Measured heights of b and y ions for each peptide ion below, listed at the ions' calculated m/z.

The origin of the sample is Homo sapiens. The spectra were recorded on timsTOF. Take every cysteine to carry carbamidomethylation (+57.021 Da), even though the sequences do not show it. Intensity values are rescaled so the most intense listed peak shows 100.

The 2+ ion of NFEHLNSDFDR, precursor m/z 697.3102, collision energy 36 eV
262.119, 100 <b2>
437.214, 46 <y3>
528.220, 57 <b4>
639.273, 79 <y5>
641.304, 31 <b5>
753.316, 52 <y6>
755.347, 63 <b6>
866.400, 33 <y7>
1003.459, 38 <y8>
1132.502, 48 <y9>
1219.501, 43 <b10>

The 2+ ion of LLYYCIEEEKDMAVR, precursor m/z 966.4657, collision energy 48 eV
345.224, 43 <y3>
390.239, 88 <b3>
476.265, 60 <y4>
713.333, 39 <b5>
977.472, 100 <y8>
1106.515, 32 <y9>

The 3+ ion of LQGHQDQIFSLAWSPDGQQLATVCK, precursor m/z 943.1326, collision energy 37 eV
307.143, 48 <y2>
406.212, 45 <y3>
436.230, 45 <b4>
460.733, 99 <b8²⁺>
507.260, 32 <y4>
534.267, 46 <b9²⁺>
560.277, 36 <y10²⁺>
577.783, 32 <b10²⁺>
578.297, 63 <y5>
608.803, 66 <y11²⁺>
634.325, 68 <b11²⁺>
652.319, 53 <y12²⁺>
669.844, 67 <b12²⁺>
679.316, 38 <b6>
691.381, 47 <y6>
745.359, 30 <y13²⁺>
762.883, 100 <b13²⁺>
780.877, 35 <y14²⁺>
806.399, 89 <b14²⁺>
807.374, 17 <b7>
819.439, 38 <y7>
920.458, 45 <b8>
940.950, 41 <b17²⁺>
947.498, 15 <y8>
1004.519, 38 <y9>
1067.527, 49 <b9>
1119.546, 48 <y10>
1154.559, 35 <b10>
1216.599, 62 <y11>
1267.643, 8 <b11>
1303.631, 50 <y12>
1338.680, 20 <b12>
1489.710, 31 <y13>

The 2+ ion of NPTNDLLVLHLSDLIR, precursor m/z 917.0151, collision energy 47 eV
401.287, 75 <y3>
542.221, 57 <b5>
603.346, 54 <y5>
655.305, 22 <b6>
716.430, 73 <y6>
768.389, 44 <b7>
853.489, 100 <y7>
867.457, 83 <b8>
966.573, 81 <y8>
1065.641, 45 <y9>
1117.600, 63 <b10>
1178.726, 39 <y10>
1406.837, 26 <y12>

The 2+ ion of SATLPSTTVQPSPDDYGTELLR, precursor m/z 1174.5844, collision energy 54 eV
373.208, 77 <b4>
401.287, 34 <y3>
631.377, 67 <y5>
658.341, 40 <b7>
759.388, 94 <b8>
851.462, 53 <y7>
858.457, 69 <b9>
1362.654, 37 <y12>
1382.680, 100 <b14>

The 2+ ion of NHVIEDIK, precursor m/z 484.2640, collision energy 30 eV
252.109, 92 <b2>
260.197, 52 <y2>
351.178, 86 <b3>
464.262, 56 <b4>
504.266, 92 <y4>
593.304, 58 <b5>
617.350, 36 <y5>
708.331, 51 <b6>
716.419, 100 <y6>

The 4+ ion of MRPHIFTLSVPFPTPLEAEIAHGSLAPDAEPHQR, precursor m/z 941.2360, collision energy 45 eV
318.176, 34 <b5²⁺>
442.234, 90 <b7²⁺>
498.776, 68 <b8²⁺>
522.261, 54 <b4>
542.292, 49 <b9²⁺>
591.826, 75 <b10²⁺>
635.345, 58 <b5>
640.353, 100 <b11²⁺>
713.887, 43 <b12²⁺>
737.369, 37 <y6>
864.427, 64 <y16²⁺>
883.461, 33 <b7>
899.945, 53 <y17²⁺>
949.449, 57 <y8>
996.545, 37 <b8>
1020.486, 34 <y9>
1069.535, 45 <y20²⁺>
1083.577, 36 <b9>
1168.585, 53 <y22²⁺>
1182.645, 54 <b10>
1242.119, 38 <y23²⁺>
1243.157, 59 <b22²⁺>
1290.646, 54 <y24²⁺>
1383.696, 47 <y26²⁺>
1414.682, 16 <y13>

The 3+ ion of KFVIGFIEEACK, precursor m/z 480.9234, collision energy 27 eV
254.115, 100 <y4²⁺>
307.143, 28 <y2>
375.239, 56 <b3>
378.181, 79 <y3>
488.323, 25 <b4>
507.223, 6 <y4>
545.345, 66 <b5>
636.266, 58 <y5>
692.413, 45 <b6>
749.350, 43 <y6>
805.497, 27 <b7>
896.418, 64 <y7>

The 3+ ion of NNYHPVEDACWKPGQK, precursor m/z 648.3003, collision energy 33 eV
392.156, 20 <b3>
429.246, 4 <y4>
485.207, 24 <b8²⁺>
487.747, 38 <y8²⁺>
529.215, 42 <b4>
557.341, 100 <y5>
707.843, 35 <y12²⁺>
743.420, 10 <y6>
776.372, 27 <y13²⁺>
806.354, 30 <b13²⁺>
857.904, 53 <y14²⁺>
898.894, 24 <b15²⁺>
903.451, 22 <y7>
914.925, 68 <y15²⁺>
969.406, 22 <b8>
974.488, 30 <y8>
1040.443, 17 <b9>
1317.626, 10 <y11>
1386.553, 24 <b11>

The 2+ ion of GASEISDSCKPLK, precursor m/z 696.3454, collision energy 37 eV
216.098, 91 <b3>
345.140, 64 <b4>
357.250, 59 <y3>
458.225, 60 <b5>
485.345, 19 <y4>
645.375, 60 <y5>
732.407, 100 <y6>
847.434, 67 <y7>
934.466, 44 <y8>
1047.550, 51 <y9>
1176.593, 44 <y10>

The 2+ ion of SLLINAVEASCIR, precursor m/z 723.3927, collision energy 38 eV
201.123, 10 <b2>
288.203, 8 <y2>
314.207, 63 <b3>
427.292, 19 <b4>
448.234, 10 <y3>
535.266, 27 <y4>
541.334, 16 <b5>
606.303, 45 <y5>
612.372, 26 <b6>
711.440, 9 <b7>
735.345, 100 <y6>
834.414, 84 <y7>
905.451, 48 <y8>
1019.494, 71 <y9>
1132.578, 36 <y10>
1245.662, 3 <y11>

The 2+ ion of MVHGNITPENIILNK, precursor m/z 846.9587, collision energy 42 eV
261.156, 62 <y2>
368.175, 61 <b3>
374.240, 68 <y3>
425.197, 67 <b4>
487.324, 78 <y4>
539.240, 44 <b5>
652.324, 100 <b6>
753.371, 71 <b7>
940.546, 88 <y8>
979.467, 44 <b9>
1041.594, 9 <y9>
1093.510, 59 <b10>
1154.678, 26 <y10>
1206.594, 25 <b11>
1268.721, 9 <y11>
1319.678, 47 <b12>
1325.742, 31 <y12>
1462.801, 26 <y13>

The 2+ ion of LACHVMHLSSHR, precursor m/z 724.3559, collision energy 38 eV
345.159, 61 <b3>
482.218, 51 <b4>
486.242, 65 <y4>
581.286, 100 <b5>
599.326, 43 <y5>
712.327, 42 <b6>
736.385, 49 <y6>
849.386, 64 <b7>
867.425, 91 <y7>
962.470, 38 <b8>
966.494, 36 <y8>
1103.553, 40 <y9>
1136.534, 18 <b10>

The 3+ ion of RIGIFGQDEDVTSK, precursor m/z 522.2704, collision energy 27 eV
270.192, 20 <b2>
327.214, 42 <b3>
335.193, 93 <y3>
397.182, 64 <y7²⁺>
434.261, 61 <y4>
440.298, 100 <b4>
549.288, 51 <y5>
587.366, 73 <b5>
644.388, 44 <b6>
678.330, 38 <y6>
772.446, 57 <b7>
793.357, 75 <y7>
887.473, 26 <b8>
921.416, 48 <y8>
978.437, 19 <y9>